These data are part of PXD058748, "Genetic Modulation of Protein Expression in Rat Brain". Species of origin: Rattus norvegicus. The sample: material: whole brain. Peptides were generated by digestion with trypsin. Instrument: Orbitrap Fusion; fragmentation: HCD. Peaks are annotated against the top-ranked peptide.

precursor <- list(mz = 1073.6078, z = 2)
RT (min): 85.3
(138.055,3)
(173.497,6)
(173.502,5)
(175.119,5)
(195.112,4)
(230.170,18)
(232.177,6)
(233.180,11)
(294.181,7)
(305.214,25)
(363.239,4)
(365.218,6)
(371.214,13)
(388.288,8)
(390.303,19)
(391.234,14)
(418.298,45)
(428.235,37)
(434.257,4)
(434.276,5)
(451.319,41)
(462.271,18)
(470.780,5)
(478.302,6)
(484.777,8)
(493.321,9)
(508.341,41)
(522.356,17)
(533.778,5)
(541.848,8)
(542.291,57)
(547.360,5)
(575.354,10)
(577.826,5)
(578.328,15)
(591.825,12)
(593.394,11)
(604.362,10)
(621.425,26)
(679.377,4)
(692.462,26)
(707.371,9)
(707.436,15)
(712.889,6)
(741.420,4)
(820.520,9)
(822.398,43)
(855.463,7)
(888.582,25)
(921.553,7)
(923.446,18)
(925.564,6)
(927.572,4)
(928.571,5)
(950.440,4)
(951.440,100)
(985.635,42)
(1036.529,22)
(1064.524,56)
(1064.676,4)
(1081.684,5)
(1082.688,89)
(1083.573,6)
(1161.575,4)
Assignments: internal PP (195.112); internal PPV (294.181); cleaved tag (305.214); internal PPVA (365.218); a1+ (390.303); internal PPPV (391.234); b1+ (418.298); y1+ (451.319); internal PPPVA (462.271); internal PPVAL (478.302); y7++ (493.321); y2+ (508.341); y8++ (541.848); internal PPPVAL (575.354); b2+ (578.328); y3+ (621.425); a3+ (679.377); y4+ (692.462); b3+ (707.371); b4+ (822.398); y6+ (888.582); a5+ (923.446); b5+ (951.440); y7+ (985.635); a6+ (1036.529); b6+ (1064.524); y8+ (1082.688); b7+ (1161.575)
Top hit: [TMTpro]-IC[Carbamidomethyl]EDEIPPPVALGK[TMTpro]
Confidence: 99%
PTMs: a TMTpro tag on the N-terminus, carbamidomethylation on C2 and a TMTpro tag on K14
Elemental formula: C84[13C]14H162N18[15N]4O28S
Monoisotopic mass: 2145.2001 Da
Precursor error: +0.5 ppm
Share of listed intensity explained: 68%
Bond coverage: 12 of 13
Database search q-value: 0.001
From protein: Coiled-coil and C2 domain-containing protein 1B (Cc2d1b, Q5FVK6)
Species: Rattus norvegicus
Precursor neutral mass: 2145.201 Da
Order taken from the database: P9-V10